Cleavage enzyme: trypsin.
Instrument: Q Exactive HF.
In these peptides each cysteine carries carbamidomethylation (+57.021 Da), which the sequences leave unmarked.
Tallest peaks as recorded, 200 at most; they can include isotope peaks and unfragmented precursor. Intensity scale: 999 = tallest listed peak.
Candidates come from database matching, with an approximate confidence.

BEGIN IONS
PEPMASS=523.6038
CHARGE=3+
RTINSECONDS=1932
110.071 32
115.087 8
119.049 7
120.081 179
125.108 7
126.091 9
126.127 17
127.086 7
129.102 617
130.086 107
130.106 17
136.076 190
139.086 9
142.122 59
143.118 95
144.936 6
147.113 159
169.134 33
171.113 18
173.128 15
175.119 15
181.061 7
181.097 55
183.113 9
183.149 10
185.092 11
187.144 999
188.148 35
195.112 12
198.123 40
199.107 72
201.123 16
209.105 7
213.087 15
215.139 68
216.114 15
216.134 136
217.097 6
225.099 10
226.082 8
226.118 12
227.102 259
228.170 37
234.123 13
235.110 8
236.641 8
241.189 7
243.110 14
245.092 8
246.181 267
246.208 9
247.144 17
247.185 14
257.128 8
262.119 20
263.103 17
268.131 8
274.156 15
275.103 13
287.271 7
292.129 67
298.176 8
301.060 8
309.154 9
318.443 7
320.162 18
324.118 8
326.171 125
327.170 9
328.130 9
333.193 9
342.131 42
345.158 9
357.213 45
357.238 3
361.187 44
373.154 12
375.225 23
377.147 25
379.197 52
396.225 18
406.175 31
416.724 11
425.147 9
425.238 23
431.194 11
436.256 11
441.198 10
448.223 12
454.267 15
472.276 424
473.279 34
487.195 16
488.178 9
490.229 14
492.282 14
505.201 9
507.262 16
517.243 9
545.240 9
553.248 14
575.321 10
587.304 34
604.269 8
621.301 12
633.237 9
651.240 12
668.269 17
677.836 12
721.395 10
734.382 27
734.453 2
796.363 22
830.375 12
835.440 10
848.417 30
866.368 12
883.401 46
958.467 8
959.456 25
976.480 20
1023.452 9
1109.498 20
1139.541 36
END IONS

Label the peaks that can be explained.
120.081 = Imm-F | 129.102 = y1-H2O | 130.086 = y1-NH3 | 130.106 = y1-H2O M+1 | 136.076 = Imm-Y | 147.113 = y1 | 173.128 = internal LS-CO | 183.113 = internal LS-H2O | 185.092 = internal DP-CO | 187.144 = a2 | 188.148 = a2 M+1 | 198.123 = internal SK-H2O | 199.107 = internal PE-CO | 201.123 = internal LS | 213.087 = internal DP | 215.139 = b2 | 216.134 = internal SK | 227.102 = internal PE | 228.170 = y2-H2O | 234.123 = internal NF-CO | 235.110 = internal FD-CO | 236.641 = y4^2+ | 243.110 = internal QN | 246.181 = y2 | 247.185 = y2 M+1 | 262.119 = internal NF | 263.103 = internal FD | 292.129 = internal YQ | 324.118 = internal DPE-H2O | 326.171 = internal PEV | 342.131 = internal DPE | 357.213 = y3-H2O | 361.187 = internal SKY-H2O | 375.225 = y3 | 377.147 = internal NFD | 379.197 = internal SKY | 406.175 = internal YQN | 441.198 = internal DPEV | 454.267 = y4-H2O | 472.276 = y4 | 473.279 = y4 M+1 | 492.282 = internal LSKY | 505.201 = internal QNFD | 575.321 = b5-H2O | 587.304 = y5 | 677.836 = y11^2+ | 721.395 = b6 | 734.382 = y6 | 835.440 = b7 | 848.417 = y7 | 958.467 = y8-H2O | 959.456 = y8-NH3 | 976.480 = y8 | 1139.541 = y9

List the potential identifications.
{"TLSKYQNFDPEVK": "99%"}

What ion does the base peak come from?
The ion a2 accounts for m/z 187.144: the first 2 residues (TL), charge 1+, minus CO.